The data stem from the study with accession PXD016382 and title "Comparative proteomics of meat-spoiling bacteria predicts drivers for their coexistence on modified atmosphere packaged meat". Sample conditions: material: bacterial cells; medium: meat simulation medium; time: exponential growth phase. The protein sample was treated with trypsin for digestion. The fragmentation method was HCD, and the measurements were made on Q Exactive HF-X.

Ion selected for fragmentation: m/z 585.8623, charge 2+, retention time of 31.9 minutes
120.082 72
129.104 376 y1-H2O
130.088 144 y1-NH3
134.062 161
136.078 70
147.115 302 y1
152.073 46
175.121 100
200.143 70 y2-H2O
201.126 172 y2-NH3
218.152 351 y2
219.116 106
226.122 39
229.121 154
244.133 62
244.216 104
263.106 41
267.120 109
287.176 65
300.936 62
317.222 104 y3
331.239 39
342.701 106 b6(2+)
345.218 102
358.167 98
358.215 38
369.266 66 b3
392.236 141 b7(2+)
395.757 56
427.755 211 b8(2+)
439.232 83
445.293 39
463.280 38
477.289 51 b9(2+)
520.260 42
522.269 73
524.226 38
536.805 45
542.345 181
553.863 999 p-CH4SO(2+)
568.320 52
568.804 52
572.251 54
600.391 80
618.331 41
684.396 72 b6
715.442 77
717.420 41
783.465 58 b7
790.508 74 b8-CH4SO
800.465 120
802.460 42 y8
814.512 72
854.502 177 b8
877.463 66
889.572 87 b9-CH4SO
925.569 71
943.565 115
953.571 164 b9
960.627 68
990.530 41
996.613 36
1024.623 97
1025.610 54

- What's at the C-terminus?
  Lysine [K].

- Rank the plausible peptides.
  VLRPAM(ox)VAVAK (99%)
Likely co-fragmented peptide: VEEVELKPTK, charge 2, m/z 586.34; its peaks: b2 229.121, y3 345.218, b3 358.167, y6 715.442, y7 814.512, y8 943.565